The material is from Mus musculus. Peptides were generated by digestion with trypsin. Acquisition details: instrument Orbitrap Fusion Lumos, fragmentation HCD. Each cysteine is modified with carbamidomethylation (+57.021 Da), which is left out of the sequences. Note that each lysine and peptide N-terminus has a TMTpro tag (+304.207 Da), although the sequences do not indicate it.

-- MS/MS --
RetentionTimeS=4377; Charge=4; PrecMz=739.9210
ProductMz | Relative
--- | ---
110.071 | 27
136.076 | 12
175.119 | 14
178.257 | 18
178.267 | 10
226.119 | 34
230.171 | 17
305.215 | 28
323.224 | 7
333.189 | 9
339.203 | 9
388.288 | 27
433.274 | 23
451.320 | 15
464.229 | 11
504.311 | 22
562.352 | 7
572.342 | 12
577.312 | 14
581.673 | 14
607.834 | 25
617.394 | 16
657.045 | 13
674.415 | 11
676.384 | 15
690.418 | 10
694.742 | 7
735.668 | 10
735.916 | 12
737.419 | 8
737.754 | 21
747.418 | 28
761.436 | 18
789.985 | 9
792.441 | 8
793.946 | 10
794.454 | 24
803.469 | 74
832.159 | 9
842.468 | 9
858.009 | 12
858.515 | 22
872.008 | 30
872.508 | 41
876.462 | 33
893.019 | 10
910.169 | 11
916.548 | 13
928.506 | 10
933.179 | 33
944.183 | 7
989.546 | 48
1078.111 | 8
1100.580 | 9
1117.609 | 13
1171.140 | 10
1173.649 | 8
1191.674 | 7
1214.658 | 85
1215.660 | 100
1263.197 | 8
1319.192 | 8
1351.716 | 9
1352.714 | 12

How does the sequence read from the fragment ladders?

The uncharged mass of the precursor at m/z 739.9210 (4+) is 2955.655 Da.

From the C-terminus, the y series, with water plus one proton (19.018) as its origin:
y1 175.119: +156.101 = R
y3 333.189: +158.070 = tentatively A + S, or G + T, order unknown
y4 464.229: +131.040 = M
y5 577.312: +113.083 = L/I
y6 676.384: +99.072 = V
y7 747.418: +71.034 = A
y8 876.462: +129.044 = E
y9 989.546: +113.084 = L/I
y10 1117.609: +128.063 = Q
y11 1214.658: +97.049 = P
y12 1351.716: +137.058 = H
Last y ion to whole peptide (MH+): 1604.95 = a stretch of undetermined residues

Starting from a proton (1.007), the b series reads from the N-terminus:
b1 433.274: +432.267 = Q with the terminal +304.21
b2 504.311: +71.037 = A
b3 617.394: +113.083 = L/I
b4 674.415: +57.021 = G
b6 916.548: +242.133 = tentatively E + L/I, order unknown
b8 1173.649: +257.101 = tentatively A + W, or C(+57.02) + P, or E + Q, order unknown

Between the cleavages of b 1173.649 and y 1351.716, by the precursor mass: 432.30 = K(+304.21)

Partial sequence: QALG{242.133}{257.101}KHPQLEAVLM{158.070}R. L is written for L/I.

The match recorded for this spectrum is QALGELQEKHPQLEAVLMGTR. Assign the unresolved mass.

242.133: EL, 242.127 by calculation
257.101: QE, 257.101 by calculation
158.070: GT, 158.069 by calculation
Its calculated mass is 2955.646 Da, and the precursor gives 2955.655.

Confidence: firm
Interpreted peaks: 175.119: y(1); 333.189: y(3); 464.229: y(4); 577.312: y(5); 676.384: y(6); 747.418: y(7); 876.462: y(8); 989.546: y(9); 1117.609: y(10); 1214.658: y(11); 607.834: y(11)++; 1351.716: y(12); 433.274: b(1); 504.311: b(2); 617.394: b(3); 674.415: b(4); 916.548: b(6); 1173.649: b(8); 872.008: b(10)++; 581.673: b(10)+++; 737.419: b(14)+++; 1100.580: y(10)-NH3; 735.668: parent-NH3++++; 226.119: int. PQ; 339.203: int. PQL; 562.352: int. EK; 110.071: imm H; 305.215: intact tag; 735.916: parent-NH3++++ 13C; 872.508: b(10)++ 13C; 1215.660: y(11) 13C; 1352.714: y(12) 13C